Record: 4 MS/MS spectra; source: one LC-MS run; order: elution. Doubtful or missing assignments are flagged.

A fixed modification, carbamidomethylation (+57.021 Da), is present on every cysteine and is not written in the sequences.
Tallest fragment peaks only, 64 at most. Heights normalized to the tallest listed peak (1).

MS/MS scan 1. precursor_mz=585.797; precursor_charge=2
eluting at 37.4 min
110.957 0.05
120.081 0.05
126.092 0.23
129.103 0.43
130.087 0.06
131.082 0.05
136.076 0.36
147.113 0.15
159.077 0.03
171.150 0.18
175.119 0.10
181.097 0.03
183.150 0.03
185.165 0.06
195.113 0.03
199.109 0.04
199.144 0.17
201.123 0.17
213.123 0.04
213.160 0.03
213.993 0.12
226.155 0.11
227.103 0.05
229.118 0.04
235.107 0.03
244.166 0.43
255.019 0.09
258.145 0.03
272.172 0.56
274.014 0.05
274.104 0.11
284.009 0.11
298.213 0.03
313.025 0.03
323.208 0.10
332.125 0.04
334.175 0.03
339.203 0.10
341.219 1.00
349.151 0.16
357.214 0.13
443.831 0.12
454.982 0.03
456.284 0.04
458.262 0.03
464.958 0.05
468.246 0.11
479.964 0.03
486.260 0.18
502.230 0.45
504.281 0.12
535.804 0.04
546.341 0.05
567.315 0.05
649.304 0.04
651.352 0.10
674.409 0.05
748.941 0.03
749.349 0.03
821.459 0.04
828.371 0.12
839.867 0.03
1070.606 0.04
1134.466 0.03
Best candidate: [+42.0106]-EGYKFYPPK - 0.70 / EGYK[+42.0106]FYPPK - 0.25
Fragment ions for the leading candidate:
147.113,y1
244.166,y2
341.219,y3
504.281,y4
651.352,y5
129.103,y1-H2O
130.087,y1-NH3
226.155,y2-H2O
323.208,y3-H2O
502.230,b4-H2O
649.304,b5-H2O
120.081,immonium F
136.076,immonium Y

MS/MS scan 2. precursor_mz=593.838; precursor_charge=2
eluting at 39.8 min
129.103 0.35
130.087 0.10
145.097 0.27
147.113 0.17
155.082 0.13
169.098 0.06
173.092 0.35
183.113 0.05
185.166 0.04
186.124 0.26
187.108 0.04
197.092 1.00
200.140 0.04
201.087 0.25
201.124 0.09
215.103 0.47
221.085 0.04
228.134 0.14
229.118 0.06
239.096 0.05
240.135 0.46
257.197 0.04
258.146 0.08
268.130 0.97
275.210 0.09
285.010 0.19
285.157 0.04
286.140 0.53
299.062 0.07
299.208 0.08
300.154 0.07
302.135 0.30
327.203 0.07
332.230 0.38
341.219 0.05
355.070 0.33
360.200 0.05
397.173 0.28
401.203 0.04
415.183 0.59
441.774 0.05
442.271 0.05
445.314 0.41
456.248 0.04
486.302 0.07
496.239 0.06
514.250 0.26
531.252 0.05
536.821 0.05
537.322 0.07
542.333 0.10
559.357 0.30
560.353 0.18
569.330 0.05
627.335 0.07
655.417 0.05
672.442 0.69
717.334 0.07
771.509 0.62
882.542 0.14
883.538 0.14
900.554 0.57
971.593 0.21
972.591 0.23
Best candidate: [+43.0058]-ATAEVLNIGKK - 0.90
Matched intensity: 42% | Cleavages seen: 10 of 10 | Order not shown by the fragments: none
Fragment ions:
147.113,y1
275.210,y2
332.230,y3
445.314,y4
559.357,y5
672.442,y6
771.509,y7
900.554,y8
971.593,y9
486.302,y9^2
536.821,y10^2
129.103,y1-H2O
130.087,y1-NH3
257.197,y2-H2O
542.333,y5-NH3
655.417,y6-NH3
882.542,y8-H2O
441.774,y8-H2O^2
442.271,y8-NH3^2
285.157,int(NIG)
299.208,int(IGK)
300.154,int(AEV)
302.135,int(TAE)
327.203,int(VLN)
341.219,int(LNI)
401.203,int(TAEV)
456.248,int(EVLN)
537.322,y10^2 isotope
883.538,y8-H2O isotope
972.591,y9 isotope

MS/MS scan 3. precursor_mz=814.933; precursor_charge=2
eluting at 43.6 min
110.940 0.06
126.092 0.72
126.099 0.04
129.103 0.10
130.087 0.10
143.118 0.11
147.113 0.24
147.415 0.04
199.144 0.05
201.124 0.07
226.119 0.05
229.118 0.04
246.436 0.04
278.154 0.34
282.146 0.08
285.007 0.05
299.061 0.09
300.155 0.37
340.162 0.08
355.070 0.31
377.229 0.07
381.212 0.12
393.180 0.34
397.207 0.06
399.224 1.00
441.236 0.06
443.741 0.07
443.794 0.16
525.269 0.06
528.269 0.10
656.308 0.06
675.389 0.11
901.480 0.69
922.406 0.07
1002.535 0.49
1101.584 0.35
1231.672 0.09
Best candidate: [+42.0106]-DLKEVTPEGLQMVK - 0.90 / DLK[+42.0106]EVTPEGLQMVK - 0.10
Matched intensity: 60% | Cleavages seen: 7 of 13 | Order not shown by the fragments: D1-K3, P7-E8, G9-Q11, M12-V13
Fragment ions for the leading candidate:
147.113,y1
377.229,y3
675.389,y6
901.480,y8
1002.535,y9
1101.584,y10
399.224,b3
528.269,b4
129.103,y1-H2O
130.087,y1-NH3
381.212,b3-H2O
201.124,int(VT)
229.118,int(EV)
282.146,int(EGL-H2O)
300.155,int(EGL)
397.207,int(PEGL)
525.269,int(PEGLQ)
656.308,int(PEGLQM)

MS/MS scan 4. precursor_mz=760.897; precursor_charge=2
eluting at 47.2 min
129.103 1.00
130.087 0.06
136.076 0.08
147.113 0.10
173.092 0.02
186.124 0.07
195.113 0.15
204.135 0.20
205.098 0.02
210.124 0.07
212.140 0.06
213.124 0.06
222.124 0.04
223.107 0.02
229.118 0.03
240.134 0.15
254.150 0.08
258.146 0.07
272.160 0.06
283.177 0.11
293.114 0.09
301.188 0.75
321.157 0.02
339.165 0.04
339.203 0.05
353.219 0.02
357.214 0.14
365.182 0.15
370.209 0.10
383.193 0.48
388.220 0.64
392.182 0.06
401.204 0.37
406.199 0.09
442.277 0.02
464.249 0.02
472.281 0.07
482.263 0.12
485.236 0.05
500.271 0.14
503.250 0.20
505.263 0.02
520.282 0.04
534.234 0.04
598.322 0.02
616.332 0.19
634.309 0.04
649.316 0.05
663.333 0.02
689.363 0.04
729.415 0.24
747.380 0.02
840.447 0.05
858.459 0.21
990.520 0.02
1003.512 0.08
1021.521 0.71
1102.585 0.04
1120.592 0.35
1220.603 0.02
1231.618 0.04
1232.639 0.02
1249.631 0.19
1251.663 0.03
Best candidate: [+42.0106]-TKEVYELLDSPGK - 0.99
Matched intensity: 88% | Cleavages seen: 12 of 12 | Order not shown by the fragments: none
Fragment ions:
147.113,y1
204.135,y2
301.188,y3
388.220,y4
503.250,y5
616.332,y6
729.415,y7
858.459,y8
1021.521,y9
1120.592,y10
1249.631,y11
689.363,y12^2
272.160,b2
401.204,b3
500.271,b4
663.333,b5
1220.603,b10
129.103,y1-H2O
130.087,y1-NH3
186.124,y2-H2O
283.177,y3-H2O
370.209,y4-H2O
485.236,y5-H2O
598.322,y6-H2O
840.447,y8-H2O
1003.512,y9-H2O
1102.585,y10-H2O
1231.618,y11-H2O
254.150,b2-H2O
383.193,b3-H2O
482.263,b4-H2O
229.118,int(EV)
240.134,int(KE-H2O)
258.146,int(KE)
293.114,int(YE)
339.203,int(KEV-H2O)
357.214,int(KEV)
392.182,int(EVY)
406.199,int(YEL)
505.263,int(VYEL)
136.076,immonium Y

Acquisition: Species of origin: Homo sapiens. The digesting enzyme was trypsin. Precursors were fragmented using HCD.